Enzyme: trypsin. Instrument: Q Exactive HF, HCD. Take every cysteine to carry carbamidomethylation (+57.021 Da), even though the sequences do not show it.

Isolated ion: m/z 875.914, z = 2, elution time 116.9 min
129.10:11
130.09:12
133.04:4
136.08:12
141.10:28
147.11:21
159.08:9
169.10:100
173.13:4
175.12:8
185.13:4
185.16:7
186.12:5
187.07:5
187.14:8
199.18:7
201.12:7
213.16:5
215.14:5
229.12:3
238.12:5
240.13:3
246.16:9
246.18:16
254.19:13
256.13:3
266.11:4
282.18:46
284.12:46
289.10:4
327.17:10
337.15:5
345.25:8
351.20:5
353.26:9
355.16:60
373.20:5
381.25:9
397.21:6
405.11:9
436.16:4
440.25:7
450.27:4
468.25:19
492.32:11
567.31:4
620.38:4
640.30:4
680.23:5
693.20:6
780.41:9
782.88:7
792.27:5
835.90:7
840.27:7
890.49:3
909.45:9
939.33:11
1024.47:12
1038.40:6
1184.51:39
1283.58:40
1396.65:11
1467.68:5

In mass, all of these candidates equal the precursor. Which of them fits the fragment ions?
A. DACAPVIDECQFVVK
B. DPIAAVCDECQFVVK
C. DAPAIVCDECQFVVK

C
Tally of matched b and y ions: 10 for A, 13 for B and 17 for C.

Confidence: secure
Peak labels: {"y1-H2O": 129.10, "y1-NH3": 130.09, "immonium C(cam)": 133.04, "int(AP-CO)": 141.10, "y1": 147.11, "a2": 159.08, "int(AP)": 169.10, "int(AI)": 185.13, "int(IV-CO)": 185.16, "b2": 187.07, "int(IV)": 213.16, "int(APA)": 240.13, "y2": 246.18, "a3": 256.13, "b3-H2O": 266.11, "int(PAI)": 282.18, "b3": 284.12, "int(CQ)": 289.10, "a4": 327.17, "b4-H2O": 337.15, "y3": 345.25, "b4": 355.16, "int(PAIV)": 381.25, "int(CDE)": 405.11, "int(CQF)": 436.16, "a5": 440.25, "b5": 468.25, "y4": 492.32, "b6": 567.31, "y5": 620.38, "y6": 780.41, "y13++": 782.88, "y7": 909.45, "y8": 1024.47, "y9": 1184.51, "y10": 1283.58, "y11": 1396.65}